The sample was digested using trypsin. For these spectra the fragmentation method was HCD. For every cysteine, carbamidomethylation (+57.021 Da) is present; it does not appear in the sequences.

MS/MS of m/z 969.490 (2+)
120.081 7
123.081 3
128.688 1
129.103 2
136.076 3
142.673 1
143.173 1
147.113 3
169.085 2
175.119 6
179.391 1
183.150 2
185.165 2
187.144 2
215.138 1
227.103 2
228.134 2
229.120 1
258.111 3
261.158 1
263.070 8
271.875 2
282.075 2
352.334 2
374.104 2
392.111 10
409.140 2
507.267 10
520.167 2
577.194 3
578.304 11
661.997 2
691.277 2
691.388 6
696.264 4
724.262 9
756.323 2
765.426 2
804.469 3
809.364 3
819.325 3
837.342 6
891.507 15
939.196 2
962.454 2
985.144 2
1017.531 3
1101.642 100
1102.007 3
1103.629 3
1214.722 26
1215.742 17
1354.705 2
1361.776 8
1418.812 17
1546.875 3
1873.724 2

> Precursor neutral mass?
Multiplying (m/z − 1.00728) by 2 gives a neutral mass of 1936.965 Da.

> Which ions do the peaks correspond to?
175.119,y_1
507.267,y_4
578.304,y_5
691.388,y_6
804.469,y_7
891.507,y_8
1101.642,y_10
1214.722,y_11
1361.776,y_12
1418.812,y_13
1546.875,y_14
263.070,b_2
392.111,b_3
520.167,b_4
577.194,b_5
724.262,b_6
837.342,b_7
765.426,y_14-NH3 2+
374.104,b_3-H2O
819.325,b_7-H2O
696.264,a_6
261.158,int(FL)
120.081,immonium F

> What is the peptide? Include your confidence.
M[+15.9949]DEQGFLPISLIAGFQR (very high)

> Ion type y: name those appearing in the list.
y1, y4, y5, y6, y7, y8, y10, y11, y12, y13 and y14.